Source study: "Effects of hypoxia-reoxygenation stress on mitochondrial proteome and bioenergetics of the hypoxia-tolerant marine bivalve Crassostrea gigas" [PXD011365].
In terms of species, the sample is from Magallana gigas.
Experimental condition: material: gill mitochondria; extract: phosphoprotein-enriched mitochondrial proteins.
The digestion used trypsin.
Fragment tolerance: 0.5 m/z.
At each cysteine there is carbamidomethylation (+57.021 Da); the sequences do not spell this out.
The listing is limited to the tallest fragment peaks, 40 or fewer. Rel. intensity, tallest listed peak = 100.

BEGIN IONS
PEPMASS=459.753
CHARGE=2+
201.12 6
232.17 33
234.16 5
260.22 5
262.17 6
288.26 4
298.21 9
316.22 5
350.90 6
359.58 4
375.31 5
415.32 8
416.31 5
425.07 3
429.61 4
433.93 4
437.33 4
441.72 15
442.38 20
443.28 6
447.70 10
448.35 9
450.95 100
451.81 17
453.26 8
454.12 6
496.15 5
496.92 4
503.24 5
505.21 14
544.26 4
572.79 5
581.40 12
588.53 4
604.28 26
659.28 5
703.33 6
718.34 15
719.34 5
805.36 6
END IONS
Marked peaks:
y2 +SR	262.17
y3 +I	375.31
y4 +Q	503.24
y5 +T	604.28
y6 +N	718.34
y7 +S	805.36
b2 +IS	201.12
b5 +NTQ	544.26
b3-NH3	298.21
precursor-H2O++	450.95
y6 M+1	719.34
Call: ISNTQISR, confident
Backbone bonds with an ion: 6 of 7 | Measured neutral mass: 917.491 Da | Residues the ladder does not order: S7-R8